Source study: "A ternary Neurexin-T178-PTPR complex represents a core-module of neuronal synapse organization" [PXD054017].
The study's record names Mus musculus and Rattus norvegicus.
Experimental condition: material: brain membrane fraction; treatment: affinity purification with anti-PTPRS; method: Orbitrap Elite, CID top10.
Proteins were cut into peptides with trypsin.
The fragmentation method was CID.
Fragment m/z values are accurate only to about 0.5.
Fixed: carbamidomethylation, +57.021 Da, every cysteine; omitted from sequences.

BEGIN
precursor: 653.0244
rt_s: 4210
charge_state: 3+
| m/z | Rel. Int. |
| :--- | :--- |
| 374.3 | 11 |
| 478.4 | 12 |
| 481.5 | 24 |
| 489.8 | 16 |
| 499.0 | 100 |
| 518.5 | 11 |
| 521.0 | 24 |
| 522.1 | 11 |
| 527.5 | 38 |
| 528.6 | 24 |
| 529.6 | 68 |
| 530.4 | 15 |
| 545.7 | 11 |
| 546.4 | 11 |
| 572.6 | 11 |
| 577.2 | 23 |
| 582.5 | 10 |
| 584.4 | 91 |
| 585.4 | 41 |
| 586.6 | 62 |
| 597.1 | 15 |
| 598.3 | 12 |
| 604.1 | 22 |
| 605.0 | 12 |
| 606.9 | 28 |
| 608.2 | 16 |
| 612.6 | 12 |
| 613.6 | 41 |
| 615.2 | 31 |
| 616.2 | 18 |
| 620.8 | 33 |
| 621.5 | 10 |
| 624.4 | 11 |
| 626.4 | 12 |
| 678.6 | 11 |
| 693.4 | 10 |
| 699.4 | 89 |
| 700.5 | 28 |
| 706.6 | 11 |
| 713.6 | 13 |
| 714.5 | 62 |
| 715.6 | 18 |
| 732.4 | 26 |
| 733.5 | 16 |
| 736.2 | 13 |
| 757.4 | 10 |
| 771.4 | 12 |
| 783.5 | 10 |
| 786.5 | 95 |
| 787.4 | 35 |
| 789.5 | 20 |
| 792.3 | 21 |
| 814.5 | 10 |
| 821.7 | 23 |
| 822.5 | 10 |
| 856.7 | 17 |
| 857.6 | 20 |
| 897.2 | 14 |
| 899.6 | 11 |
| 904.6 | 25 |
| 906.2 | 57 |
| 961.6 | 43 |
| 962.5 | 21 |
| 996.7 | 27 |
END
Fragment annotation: none
Peptide matches: not identified